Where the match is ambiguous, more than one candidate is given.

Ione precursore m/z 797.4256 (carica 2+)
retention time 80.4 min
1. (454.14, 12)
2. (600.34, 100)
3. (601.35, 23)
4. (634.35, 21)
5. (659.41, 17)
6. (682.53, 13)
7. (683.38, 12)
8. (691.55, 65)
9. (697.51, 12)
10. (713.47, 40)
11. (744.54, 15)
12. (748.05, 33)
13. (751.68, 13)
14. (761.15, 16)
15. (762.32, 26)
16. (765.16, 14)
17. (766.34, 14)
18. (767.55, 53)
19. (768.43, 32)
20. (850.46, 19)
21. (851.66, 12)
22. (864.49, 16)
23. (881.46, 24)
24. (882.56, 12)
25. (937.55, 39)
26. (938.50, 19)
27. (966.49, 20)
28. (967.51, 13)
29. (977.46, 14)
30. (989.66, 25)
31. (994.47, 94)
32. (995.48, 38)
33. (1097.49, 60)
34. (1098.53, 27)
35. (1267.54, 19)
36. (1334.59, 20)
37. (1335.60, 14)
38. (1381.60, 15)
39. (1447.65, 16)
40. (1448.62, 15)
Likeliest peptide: VLNGLC[Carbamidomethyl]SHLPNEIK
Confidence: secure
PTMs: carbamidomethylation on C6
Formula: C69H116N20O21S
Monoisotopic mass: 1592.8345 Da
Precursor mass error: +1.4 ppm
Share of listed intensity explained: 72%
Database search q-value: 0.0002
Source protein: BcDNA.GH08312 (Sap-r, Q9Y125)
Residues: 563-576
Species: Drosophila melanogaster
Measured neutral mass: 1592.837 Da
Residues the ladder does not order: G4-L5, P10-E12
Annotation: 600.34 -> y5, 994.47 -> b9, 691.55 -> y12++, 1097.49 -> y9, 713.47 -> y6, 937.55 -> y8, 995.48 -> b9 13C, 748.05 -> y13++, 1098.53 -> y9 13C, 881.46 -> b8, 601.35 -> y5 13C, 634.35 -> y11++, 1334.59 -> b12, 966.49 -> a9, 850.46 -> y7, 1267.54 -> y11, 938.50 -> y8 13C, 1447.65 -> b13, 1381.60 -> y12, 1448.62 -> b13 13C, 977.46 -> b9-NH3, 1335.60 -> b12 13C, 851.66 -> y7 13C, 882.56 -> b8 13C

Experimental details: Sampled organism(s): Drosophila melanogaster. Experimental condition: material: whole larvae; genotype: act-Gal4, Gal80ts > UAS-Ihog-RFP; treatment: RFP-Trap pull-down of Ihog-RFP; time: 18 h transgene expression; extract: RFP-Trap immunoprecipitate. The sample was digested using trypsin. MS instrument: LTQ Orbitrap Velos | fragmentation: CID. Expect fragment mass errors of up to 0.5 m/z.